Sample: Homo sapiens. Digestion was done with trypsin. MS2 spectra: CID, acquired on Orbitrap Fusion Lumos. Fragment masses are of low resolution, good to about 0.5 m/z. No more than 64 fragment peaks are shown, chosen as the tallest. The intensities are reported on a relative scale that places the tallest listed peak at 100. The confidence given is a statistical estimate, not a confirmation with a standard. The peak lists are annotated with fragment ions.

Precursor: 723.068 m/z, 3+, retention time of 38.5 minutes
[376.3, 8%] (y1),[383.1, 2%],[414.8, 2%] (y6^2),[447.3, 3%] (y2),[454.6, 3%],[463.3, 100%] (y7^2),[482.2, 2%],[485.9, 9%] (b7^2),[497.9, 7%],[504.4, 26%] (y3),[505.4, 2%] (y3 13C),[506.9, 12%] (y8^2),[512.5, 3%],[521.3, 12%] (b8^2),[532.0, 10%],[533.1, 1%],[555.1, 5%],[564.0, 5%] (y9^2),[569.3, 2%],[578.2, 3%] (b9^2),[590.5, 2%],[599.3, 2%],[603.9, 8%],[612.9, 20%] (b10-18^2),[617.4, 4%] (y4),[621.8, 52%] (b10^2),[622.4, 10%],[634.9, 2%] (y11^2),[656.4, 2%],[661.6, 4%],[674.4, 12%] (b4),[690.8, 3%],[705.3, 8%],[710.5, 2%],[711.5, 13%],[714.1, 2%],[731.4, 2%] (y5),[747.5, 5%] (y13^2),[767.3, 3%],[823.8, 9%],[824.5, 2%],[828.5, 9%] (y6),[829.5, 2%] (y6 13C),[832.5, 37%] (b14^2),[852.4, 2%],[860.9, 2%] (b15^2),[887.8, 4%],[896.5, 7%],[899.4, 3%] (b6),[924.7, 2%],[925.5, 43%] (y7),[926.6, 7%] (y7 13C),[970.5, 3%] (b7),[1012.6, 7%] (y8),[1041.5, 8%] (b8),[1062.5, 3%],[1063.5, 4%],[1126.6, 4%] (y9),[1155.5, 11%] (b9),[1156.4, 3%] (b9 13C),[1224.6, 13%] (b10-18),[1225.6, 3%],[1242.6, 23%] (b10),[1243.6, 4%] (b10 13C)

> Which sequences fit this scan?
1) (+229.16)-QQSTPQAANSPPNLGAK(+229.16) (prob. 99%)

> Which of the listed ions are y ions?
y1, y2, y3, y4, y5, y6, y7, y8, y9, y11 and y13.

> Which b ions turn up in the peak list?
b4, b6, b7, b8, b9, b10, b14 and b15.